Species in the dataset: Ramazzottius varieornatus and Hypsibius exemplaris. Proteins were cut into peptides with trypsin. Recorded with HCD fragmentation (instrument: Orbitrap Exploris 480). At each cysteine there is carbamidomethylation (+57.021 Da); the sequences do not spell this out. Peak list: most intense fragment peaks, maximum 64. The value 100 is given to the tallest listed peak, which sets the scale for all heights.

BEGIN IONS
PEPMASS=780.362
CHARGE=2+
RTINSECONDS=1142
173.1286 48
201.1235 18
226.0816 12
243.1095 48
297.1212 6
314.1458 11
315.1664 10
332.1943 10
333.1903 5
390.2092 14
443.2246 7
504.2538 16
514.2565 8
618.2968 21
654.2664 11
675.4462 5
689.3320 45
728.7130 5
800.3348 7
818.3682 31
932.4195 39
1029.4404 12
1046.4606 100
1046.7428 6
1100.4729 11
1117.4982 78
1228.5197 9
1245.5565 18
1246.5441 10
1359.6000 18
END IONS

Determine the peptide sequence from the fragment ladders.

With m/z 780.362 and charge 2+, the precursor has a neutral mass of 1558.709 Da.

For the y series, read from the C-terminus and start from water plus a proton (19.018):
y 333.1903: +314.1725 = possibly K + W (order not shown)
y 390.2092: +57.0189 = G
y 504.2538: +114.0446 = N
y 618.2968: +114.0430 = N
y 689.3320: +71.0352 = A
y 818.3682: +129.0362 = E
y 932.4195: +114.0513 = N
y 1046.4606: +114.0411 = N
y 1117.4982: +71.0376 = A
y 1245.5565: +128.0583 = Q
y 1359.6000: +114.0435 = N
Step from the final y ion to the whole peptide (MH+): 200.12 = possibly L/I + S, or T + V (order not shown)

From the N-terminus, the b series, with one proton (1.007) as its origin:
b2 201.1235: +200.1162 = possibly L/I + S, or T + V (order not shown)
b3 315.1664: +114.0429 = N
b4 443.2246: +128.0582 = Q
b5 514.2565: +71.0319 = A

These singly charged ions give only part of the sequence: [gap 200.1162]NQANNEANNG[gap 314.1725].

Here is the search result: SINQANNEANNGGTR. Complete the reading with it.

200.1162 = SI (calculated 200.116)
314.1725 = GTR (calculated 314.170)
Its calculated mass is 1558.708 Da, and the precursor gives 1558.709.

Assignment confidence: firm
Fragment annotation: 173.13 = a(2); 201.12 = b(2); 243.11 = NQ internal; 314.15 = NQA internal; 315.17 = b(3); 333.19 = y(3); 390.21 = y(4); 443.22 = b(4); 504.25 = y(5); 514.26 = b(5); 618.30 = y(6); 689.33 = y(7); 818.37 = y(8); 932.42 = y(9); 1029.44 = y(10)-NH3; 1046.46 = y(10); 1100.47 = y(11)-NH3; 1117.50 = y(11); 1228.52 = y(12)-NH3; 1245.56 = y(12); 1359.60 = y(13)